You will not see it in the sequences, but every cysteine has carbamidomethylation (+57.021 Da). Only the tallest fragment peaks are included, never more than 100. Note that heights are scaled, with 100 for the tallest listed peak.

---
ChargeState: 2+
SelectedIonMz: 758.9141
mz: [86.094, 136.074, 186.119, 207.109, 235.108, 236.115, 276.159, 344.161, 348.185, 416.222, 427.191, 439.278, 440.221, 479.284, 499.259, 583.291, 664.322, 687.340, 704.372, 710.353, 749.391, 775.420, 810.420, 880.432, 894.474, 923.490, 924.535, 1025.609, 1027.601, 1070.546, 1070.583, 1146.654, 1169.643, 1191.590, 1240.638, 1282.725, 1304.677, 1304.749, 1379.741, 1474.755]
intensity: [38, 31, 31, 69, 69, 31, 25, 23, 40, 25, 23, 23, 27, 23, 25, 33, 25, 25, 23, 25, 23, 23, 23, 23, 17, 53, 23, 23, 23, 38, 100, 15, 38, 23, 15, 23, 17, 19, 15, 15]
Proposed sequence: SFLVFINLYCIK
Posterior probability: 99%
Mods: only the fixed ones
Intensity explained: 27%
Bond coverage: 5 of 11
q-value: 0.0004
From protein: Exportin-2 (CSE1L, P55060)
Location: 789-800
Species: Homo sapiens
Order taken from the database: S1-F2, F5-I6, N7-L8, Y9-K12
Identified fragments:
- immonium Y, 136.074
- b2, 235.108
- y4, 583.291
- y6, 810.420
- y8, 1070.583
- y9, 1169.643
- y10, 1282.725

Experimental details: Species sampled: Homo sapiens. The sample: material: induced pluripotent stem cells; strain: 32R1-P32. The sample was digested using trypsin. Instrument | TripleTOF 5600.